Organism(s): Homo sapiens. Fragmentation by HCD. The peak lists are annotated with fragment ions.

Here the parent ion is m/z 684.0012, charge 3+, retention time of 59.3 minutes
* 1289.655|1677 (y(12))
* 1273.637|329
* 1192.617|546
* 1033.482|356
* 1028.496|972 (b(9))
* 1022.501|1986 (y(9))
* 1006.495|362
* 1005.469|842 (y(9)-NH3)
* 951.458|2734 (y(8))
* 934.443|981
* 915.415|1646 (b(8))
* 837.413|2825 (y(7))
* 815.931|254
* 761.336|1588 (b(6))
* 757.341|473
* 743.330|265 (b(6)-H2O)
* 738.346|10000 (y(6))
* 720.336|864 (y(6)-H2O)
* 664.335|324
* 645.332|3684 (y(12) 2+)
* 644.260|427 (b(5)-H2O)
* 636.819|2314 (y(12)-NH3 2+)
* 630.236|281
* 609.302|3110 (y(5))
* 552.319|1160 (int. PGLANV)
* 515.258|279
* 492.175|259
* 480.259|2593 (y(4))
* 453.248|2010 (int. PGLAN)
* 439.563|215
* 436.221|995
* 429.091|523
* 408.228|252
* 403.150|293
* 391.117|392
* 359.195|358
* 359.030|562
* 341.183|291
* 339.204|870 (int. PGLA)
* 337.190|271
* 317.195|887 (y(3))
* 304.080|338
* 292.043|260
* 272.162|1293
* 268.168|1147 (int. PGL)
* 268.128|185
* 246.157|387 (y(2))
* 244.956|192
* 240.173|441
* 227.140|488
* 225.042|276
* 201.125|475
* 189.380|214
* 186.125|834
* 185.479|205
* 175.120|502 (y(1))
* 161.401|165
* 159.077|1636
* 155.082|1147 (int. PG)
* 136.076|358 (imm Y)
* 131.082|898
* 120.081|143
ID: (ac)-LSC(cam)C(cam)VVPGLANVEEYAAR
ID confidence: 99%
PTMs: acetylation on the N-terminus, carbamidomethylation on C3 and carbamidomethylation on C4 | Calculated monoisotopic mass: 2048.9659 Da | Precursor error: +7.7 ppm | Protein's organism: Homo sapiens | Observed mass: 2048.982 Da | Order taken from the database: L1-V6, P7-G8